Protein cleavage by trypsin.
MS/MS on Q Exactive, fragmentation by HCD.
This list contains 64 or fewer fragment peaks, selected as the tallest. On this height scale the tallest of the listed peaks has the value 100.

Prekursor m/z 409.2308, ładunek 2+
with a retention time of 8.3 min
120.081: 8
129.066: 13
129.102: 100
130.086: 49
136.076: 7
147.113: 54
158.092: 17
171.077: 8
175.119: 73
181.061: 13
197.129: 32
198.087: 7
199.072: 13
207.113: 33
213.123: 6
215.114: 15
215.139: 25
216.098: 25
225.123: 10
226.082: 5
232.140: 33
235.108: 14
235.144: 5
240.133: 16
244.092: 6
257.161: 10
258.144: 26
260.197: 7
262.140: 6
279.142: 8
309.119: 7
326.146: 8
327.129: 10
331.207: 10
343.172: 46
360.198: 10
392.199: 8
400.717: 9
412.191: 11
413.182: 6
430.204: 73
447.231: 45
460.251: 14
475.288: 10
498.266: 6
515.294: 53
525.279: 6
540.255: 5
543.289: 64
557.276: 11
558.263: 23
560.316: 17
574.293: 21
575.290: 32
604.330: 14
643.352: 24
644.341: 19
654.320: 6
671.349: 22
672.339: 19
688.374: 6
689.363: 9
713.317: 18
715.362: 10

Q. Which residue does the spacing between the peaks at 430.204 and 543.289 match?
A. Measured gap 113.085 versus residue mass 113.084: a match to leucine or isoleucine (L/I).

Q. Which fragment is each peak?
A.
| m/z | ion |
|---|---|
| 129.102 | y1-H2O |
| 130.086 | y1-NH3 |
| 147.113 | y1 |
| 257.161 | y2-H2O |
| 258.144 | y2-NH3 |
| 326.146 | b3-NH3 |
| 343.172 | b3 |
| 400.717 | prec-NH3^2+ |
| 412.191 | b4-H2O |
| 413.182 | b4-NH3 |
| 430.204 | b4 |
| 475.288 | y4 |
| 515.294 | a5 |
| 525.279 | b5-H2O |
| 543.289 | b5 |
| 643.352 | a6 |
| 654.320 | b6-NH3 |
| 671.349 | b6 |

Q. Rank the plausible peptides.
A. RADSLQK
Probability: 90%

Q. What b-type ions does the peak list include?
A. b3, b4, b5 and b6.

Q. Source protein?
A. Cytoplasmic aconitate hydratase (Aco1, P28271), residues 135 to 141.

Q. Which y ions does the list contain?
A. y1 and y4.

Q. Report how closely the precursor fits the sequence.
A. m/z (calc) = 409.2300; error = +2.1 ppm.